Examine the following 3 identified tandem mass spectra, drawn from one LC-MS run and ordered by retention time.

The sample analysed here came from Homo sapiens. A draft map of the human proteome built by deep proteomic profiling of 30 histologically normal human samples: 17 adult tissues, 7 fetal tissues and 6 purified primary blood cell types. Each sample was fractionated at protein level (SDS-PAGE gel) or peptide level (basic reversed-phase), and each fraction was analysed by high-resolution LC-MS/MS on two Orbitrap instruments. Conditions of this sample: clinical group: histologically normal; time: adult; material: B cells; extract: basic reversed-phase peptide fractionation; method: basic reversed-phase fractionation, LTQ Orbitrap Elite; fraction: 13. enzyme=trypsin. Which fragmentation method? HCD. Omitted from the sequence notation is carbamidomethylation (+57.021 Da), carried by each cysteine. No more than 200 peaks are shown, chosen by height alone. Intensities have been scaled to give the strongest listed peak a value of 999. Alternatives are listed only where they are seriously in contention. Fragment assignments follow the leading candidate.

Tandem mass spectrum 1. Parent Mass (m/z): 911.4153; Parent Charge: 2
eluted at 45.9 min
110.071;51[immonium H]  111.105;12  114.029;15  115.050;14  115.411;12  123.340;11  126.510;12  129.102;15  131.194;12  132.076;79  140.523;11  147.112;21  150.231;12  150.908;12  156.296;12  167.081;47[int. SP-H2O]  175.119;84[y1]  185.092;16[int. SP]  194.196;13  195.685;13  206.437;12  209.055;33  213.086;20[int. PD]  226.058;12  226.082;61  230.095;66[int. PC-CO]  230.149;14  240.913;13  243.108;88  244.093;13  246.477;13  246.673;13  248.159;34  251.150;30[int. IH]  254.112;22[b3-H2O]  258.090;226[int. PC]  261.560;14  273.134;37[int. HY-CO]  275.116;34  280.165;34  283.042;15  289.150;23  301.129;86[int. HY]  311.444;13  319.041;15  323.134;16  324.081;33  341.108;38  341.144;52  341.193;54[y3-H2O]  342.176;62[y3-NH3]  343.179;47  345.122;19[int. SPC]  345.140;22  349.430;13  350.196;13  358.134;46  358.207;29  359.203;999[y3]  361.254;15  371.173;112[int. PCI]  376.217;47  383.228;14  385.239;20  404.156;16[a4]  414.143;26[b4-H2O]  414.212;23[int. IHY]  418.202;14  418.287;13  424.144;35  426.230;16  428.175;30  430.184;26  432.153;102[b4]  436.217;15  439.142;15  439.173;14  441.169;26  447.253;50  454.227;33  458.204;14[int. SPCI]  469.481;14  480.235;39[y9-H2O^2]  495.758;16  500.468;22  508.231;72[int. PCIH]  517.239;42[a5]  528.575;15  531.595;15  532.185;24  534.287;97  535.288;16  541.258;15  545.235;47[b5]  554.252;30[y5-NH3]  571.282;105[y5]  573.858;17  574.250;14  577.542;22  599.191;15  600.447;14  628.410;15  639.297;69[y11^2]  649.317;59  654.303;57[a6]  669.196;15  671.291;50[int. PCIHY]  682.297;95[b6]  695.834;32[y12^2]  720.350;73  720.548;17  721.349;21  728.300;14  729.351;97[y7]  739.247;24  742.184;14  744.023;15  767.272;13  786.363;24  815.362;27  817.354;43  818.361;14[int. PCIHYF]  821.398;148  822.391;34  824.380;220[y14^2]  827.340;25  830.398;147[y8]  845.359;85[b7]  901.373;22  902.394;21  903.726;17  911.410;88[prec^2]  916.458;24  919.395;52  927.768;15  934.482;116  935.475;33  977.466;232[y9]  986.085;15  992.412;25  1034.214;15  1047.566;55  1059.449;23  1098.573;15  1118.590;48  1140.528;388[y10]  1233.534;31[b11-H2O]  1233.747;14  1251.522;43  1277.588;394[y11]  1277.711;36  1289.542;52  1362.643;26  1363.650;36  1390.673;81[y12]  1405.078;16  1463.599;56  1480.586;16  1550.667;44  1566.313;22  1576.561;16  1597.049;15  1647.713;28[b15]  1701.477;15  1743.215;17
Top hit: SSPCIHYFTGTPDPSR - strong, 90%
PTMs: only the fixed ones
Molecular formula: C79H116N22O26S
Monoisotopic mass: 1820.8152 Da
Precursor mass error: +0.5 ppm
Residues whose order the peaks leave open: P3-C4, G10-T11, P12-D13, P14-S15

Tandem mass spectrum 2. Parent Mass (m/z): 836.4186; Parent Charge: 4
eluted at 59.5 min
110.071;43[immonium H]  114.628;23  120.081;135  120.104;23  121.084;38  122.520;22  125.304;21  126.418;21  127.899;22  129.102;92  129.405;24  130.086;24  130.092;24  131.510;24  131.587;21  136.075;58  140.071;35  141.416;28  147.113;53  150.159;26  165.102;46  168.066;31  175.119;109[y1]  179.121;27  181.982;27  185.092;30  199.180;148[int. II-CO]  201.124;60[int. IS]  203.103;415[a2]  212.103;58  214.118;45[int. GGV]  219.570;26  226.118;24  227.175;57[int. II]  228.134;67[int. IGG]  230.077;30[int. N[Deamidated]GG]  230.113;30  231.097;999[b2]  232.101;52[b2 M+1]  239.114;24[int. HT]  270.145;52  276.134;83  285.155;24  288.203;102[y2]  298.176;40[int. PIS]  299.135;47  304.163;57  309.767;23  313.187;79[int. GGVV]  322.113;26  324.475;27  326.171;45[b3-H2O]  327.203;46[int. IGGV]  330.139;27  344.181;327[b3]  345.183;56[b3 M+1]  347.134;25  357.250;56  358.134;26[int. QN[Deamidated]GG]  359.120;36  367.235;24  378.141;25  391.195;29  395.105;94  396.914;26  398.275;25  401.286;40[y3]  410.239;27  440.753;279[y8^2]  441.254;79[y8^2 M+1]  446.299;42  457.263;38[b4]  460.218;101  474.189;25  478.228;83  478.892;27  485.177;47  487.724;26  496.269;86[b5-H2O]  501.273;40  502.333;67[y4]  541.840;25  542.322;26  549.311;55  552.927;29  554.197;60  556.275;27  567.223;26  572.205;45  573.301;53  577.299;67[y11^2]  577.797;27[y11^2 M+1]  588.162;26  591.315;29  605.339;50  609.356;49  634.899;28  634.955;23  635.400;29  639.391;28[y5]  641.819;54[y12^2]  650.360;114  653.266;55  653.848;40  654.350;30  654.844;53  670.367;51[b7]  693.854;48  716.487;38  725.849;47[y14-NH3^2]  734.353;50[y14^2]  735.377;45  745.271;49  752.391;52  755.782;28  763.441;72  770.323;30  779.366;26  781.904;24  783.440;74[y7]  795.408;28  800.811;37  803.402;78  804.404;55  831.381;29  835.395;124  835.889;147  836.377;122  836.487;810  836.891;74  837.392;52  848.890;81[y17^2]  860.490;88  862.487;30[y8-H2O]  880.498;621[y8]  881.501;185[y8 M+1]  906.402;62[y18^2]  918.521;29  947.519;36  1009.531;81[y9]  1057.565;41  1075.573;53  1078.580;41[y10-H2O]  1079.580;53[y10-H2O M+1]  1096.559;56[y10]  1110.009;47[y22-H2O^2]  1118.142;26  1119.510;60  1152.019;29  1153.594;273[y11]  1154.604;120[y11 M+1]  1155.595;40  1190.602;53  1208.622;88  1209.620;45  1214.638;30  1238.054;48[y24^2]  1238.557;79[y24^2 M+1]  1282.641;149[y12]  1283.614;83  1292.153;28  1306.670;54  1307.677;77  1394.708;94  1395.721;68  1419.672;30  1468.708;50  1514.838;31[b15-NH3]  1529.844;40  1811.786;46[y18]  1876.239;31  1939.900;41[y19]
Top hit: TEIIGGVVVHTPISQN[Deamidated]GGDGQEGSEPGSHTILR - strong, 95%
PTMs: deamidation on N16
Molecular formula: C141H228N42O52
Monoisotopic mass: 3341.6488 Da
Precursor mass error: -1.0 ppm
Residues whose order the peaks leave open: T1-E2, G5-V7, H10-S14, G17-D19, G20-Q21, G27-S28

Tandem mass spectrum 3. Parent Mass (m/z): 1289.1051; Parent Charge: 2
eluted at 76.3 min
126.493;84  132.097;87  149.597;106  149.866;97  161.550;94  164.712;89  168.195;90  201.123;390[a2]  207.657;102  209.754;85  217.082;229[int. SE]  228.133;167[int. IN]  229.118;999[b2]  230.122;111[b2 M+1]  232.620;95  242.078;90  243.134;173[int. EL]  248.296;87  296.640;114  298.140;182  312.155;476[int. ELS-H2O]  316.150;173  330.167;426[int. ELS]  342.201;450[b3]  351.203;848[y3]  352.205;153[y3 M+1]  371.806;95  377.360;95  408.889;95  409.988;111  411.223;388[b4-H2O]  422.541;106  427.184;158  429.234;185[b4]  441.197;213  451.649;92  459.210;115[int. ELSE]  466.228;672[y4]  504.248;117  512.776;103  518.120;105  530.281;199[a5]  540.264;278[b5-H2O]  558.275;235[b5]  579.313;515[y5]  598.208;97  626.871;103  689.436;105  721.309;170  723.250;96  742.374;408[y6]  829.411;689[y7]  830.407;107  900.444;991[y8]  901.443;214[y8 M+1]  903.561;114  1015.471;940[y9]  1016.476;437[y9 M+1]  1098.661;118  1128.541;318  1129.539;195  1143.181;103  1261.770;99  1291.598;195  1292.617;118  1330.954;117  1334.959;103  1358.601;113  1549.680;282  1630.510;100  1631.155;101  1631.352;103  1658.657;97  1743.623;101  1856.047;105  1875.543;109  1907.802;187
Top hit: VELSEINGDAGSNYIN[Deamidated]ASYIDGFK - very strong, 99%
PTMs: deamidation on N16
Molecular formula: C113H169N27O42
Monoisotopic mass: 2576.1918 Da
Precursor mass error: +1.5 ppm
Residues whose order the peaks leave open: V1-E2, I6-I15, G22-K24